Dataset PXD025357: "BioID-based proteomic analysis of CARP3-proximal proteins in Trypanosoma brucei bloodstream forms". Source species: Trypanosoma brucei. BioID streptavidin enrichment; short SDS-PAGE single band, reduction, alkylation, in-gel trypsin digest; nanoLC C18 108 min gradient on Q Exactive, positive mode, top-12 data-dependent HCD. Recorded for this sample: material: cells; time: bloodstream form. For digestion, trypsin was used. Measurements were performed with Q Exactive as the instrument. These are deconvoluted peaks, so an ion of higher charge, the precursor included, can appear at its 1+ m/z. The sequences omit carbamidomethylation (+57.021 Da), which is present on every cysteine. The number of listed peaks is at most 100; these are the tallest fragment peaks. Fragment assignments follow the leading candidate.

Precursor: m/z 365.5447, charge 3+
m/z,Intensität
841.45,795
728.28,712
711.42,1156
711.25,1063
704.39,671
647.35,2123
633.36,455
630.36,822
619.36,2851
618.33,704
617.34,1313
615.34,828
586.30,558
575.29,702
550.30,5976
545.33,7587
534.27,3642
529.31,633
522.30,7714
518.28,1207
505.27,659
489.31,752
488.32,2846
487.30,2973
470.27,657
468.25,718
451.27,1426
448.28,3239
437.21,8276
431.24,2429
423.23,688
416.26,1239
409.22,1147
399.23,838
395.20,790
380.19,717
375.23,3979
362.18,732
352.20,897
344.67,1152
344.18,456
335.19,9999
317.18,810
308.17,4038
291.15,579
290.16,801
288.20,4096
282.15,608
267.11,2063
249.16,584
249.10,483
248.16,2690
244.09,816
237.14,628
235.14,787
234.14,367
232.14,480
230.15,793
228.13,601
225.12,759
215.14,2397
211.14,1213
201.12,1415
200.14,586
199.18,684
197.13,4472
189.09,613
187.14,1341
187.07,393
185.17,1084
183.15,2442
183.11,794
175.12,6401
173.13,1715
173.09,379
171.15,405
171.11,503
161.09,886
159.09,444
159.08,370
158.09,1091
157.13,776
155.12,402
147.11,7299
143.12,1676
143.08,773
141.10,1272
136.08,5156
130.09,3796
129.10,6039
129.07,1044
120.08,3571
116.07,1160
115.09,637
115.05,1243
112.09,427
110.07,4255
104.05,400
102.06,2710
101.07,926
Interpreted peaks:
y1 +K 147.11
y2 +T 248.16
y3 +S 335.19
y4 +I 448.28
y5 +P 545.33
b2 +AV 171.11
b3 +H 308.17
b4 +E 437.21
b5 +I 550.30
b6 +P 647.35
y1-H2O 129.10
y1-NH3 130.09
y2-H2O 230.15
y2-NH3^2 116.07
y3-H2O 317.18
y3-H2O^2 159.09
b3-H2O 290.16
a2 143.12
a4 409.22
a5 522.30
a6 619.36
int. HEI-H2O 362.18
int. HEI 380.19
immonium E 102.06
immonium H 110.07
Proposed sequence: AVHEIPISTK
Confidence: 0.99
Alternative assignments: n/a
Molecular formula: C49H83N13O15; Monoisotopic mass: 1093.6132 Da; Matched intensity: 48%; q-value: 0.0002; Protein's organism: Trypanosoma brucei